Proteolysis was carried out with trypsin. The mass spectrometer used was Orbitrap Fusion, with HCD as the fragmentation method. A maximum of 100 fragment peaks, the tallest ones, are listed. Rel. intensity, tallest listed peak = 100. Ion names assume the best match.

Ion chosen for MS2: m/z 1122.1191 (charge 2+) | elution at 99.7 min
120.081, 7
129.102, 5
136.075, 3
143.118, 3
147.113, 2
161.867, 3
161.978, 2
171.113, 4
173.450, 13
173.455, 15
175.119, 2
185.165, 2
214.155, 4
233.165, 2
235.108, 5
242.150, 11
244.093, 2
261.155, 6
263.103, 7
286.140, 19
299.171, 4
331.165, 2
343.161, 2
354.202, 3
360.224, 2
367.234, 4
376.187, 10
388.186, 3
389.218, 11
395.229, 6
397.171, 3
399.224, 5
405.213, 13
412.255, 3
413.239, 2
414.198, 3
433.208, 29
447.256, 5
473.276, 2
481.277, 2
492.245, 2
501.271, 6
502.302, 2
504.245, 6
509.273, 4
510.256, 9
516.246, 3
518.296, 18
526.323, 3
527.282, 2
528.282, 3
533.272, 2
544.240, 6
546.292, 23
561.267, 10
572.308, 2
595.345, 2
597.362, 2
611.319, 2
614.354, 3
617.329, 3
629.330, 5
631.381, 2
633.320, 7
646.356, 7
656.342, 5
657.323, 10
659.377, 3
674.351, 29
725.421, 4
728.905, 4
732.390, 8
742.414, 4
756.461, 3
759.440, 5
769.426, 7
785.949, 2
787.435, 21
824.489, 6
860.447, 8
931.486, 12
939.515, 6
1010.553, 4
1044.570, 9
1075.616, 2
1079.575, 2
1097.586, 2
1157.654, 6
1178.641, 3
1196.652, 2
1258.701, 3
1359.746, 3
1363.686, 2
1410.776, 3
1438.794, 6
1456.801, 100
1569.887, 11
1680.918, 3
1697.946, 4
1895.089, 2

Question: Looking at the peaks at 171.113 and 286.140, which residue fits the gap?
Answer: Measured gap 115.027 versus residue mass 115.027: a match to aspartate (D).

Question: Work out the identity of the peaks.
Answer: 147.113 = y1 +K; 261.155 = y3 +GG; 360.224 = y4 +V; 447.256 = y5 +S; 518.296 = y6 +A; 633.320 = y7 +D; 732.390 = y8 +V; 860.447 = y9 +Q; 931.486 = y10 +A; 1044.570 = y11 +L; 1157.654 = y12 +L; 1258.701 = y13 +T; 1359.746 = y14 +T; 1456.801 = y15 +P; 728.905 = y15^2; 1569.887 = y16 +I; 1697.946 = y17 +Q; 171.113 = b2 +GI; 286.140 = b3 +D; 433.208 = b4 +F; 546.292 = b5 +I; 674.351 = b6 +Q; 787.435 = b7 +I; 129.102 = y1-18; 501.271 = y6-17; 1438.794 = y15-18; 1680.918 = y17-17; 528.282 = b5-18; 656.342 = b6-18; 657.323 = b6-17; 769.426 = b7-18; 143.118 = a2; 405.213 = a4; 646.356 = a6; 759.440 = a7; 214.155 = internal-IQ-28; 235.108 = internal-DF-28; 242.150 = internal-IQ; 263.103 = internal-DF; 299.171 = internal-AQV; 343.161 = internal-QVD; 376.187 = internal-IDF; 389.218 = internal-FIQ; 412.255 = internal-LAQV; 413.239 = internal-IPTT; 414.198 = internal-AQVD; 502.302 = internal-FIQI; 504.245 = internal-DFIQ; 526.323 = internal-PTTLL; 597.362 = internal-PTTLLA; 120.081 = Imm-F

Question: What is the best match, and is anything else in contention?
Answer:
- GIDFIQIPTTLLAQVDASVGGK - 99%

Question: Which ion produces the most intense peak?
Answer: m/z 1456.801 is labelled y15, which refers to the last 15 residues (PTTLLAQVDASVGGK), charge 1+.

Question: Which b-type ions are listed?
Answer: b2, b3, b4, b5, b6 and b7.